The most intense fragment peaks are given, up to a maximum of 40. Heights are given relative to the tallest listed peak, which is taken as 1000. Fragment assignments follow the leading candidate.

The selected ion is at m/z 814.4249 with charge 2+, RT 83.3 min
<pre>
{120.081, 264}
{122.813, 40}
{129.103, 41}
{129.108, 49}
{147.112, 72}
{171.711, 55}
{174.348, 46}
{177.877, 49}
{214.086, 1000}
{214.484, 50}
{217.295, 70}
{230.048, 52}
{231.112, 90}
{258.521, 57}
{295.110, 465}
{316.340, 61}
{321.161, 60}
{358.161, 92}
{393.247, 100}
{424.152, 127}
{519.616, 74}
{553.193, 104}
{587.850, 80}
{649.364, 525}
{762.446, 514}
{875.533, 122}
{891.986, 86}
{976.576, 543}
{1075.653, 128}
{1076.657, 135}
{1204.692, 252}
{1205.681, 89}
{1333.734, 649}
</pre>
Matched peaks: 147.112 y1, 393.247 y3, 649.364 y6, 762.446 y7, 875.533 y8, 976.576 y9, 1075.653 y10, 1204.692 y11, 1333.734 y12, 295.110 b2, 424.152 b3, 553.193 b4, 129.103 y1-H2O, 231.112 b2-CH4SO, 358.161 EEV internal, 120.081 imm(F), 1076.657 y10 M+1
Possible sequences:
* FM(ox)EEVTLLGQAFVK	0.99
Elemental formula: C75H118N16O22S
Precursor mass error: +1.5 ppm
Intensity explained: 69%
Bond coverage: 9 of 13
Species: Candidatus Thiodictyon
Precursor neutral mass: 1626.835 Da
Stretches of unproven order: F1-M2, G9-A11, F12-V13

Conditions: The sample analysed here came from Candidatus Thiodictyon syntrophicum str. Cad16. Sample conditions: strain: Cad16T; genome: GCA_002813775.1; material: cells from in situ dialysis bag culture; medium: autotrophic Pfennig's medium II; setting: Lake Cadagno chemocline, in situ. Proteins were subjected to digestion with trypsin. The instrument was Q Exactive, and the fragmentation method was HCD.